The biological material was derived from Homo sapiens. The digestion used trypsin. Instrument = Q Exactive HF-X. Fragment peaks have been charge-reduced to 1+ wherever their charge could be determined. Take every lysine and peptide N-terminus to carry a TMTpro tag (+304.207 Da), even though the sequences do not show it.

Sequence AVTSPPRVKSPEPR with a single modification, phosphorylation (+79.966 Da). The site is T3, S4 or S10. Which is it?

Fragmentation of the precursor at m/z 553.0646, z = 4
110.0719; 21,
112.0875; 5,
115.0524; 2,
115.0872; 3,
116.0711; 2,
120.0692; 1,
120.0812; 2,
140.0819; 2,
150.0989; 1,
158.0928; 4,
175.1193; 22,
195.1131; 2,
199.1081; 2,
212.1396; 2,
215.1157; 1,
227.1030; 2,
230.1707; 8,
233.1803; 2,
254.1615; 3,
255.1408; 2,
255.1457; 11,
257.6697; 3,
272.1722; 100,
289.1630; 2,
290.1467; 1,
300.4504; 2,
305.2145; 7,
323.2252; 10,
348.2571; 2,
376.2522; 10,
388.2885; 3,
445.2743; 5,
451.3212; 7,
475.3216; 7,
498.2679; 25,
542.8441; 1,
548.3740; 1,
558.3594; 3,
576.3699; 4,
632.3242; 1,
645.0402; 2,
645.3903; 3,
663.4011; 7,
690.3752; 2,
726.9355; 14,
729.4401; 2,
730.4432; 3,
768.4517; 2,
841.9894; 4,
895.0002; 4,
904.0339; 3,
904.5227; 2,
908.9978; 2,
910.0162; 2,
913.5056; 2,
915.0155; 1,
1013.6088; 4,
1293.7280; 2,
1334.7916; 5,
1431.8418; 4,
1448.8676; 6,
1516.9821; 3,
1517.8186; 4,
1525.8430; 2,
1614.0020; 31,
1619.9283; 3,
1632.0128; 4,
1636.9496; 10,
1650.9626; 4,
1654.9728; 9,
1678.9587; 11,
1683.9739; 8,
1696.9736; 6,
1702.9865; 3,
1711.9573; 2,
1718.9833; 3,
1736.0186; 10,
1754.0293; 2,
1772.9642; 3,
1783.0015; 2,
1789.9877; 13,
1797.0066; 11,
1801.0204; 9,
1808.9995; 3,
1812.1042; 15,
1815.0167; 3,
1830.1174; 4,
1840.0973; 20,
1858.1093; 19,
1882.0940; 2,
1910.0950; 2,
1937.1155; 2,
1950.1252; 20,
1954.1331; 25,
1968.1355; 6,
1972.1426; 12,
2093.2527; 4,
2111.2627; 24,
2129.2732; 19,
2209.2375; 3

The peptide is AVTSPPRVKS[Phospho]PEPR; the site is S10. Ion evidence (b4 at 663.4011 and b7 at 1013.6088) fits S10, not S4. Ion evidence (b3 at 576.3699, b4 at 663.4011 and b7 at 1013.6088) fits S10, not T3.

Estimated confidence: 99%
Interpreted peaks: y2 272.17; b10-98 1614.00; y4 498.27; y1 175.12; b12-98 1840.10; y2-17 255.15; y13-98 1736.02; y12-98 1636.95; b1 376.25; b2 475.32; tag ion 305.21; b4 663.40; y10-98 1448.87; imm. R-17 112.09; y1-17 158.09; b7 1013.61; b3 576.37; y2-18 254.16; precursor 2209.24; b3-18 558.36; b4-18 645.39; int. PE 227.10; int. PE-28 199.11; y11-98^2+ 768.45; a1 348.26; int. PP 195.11; a3 548.37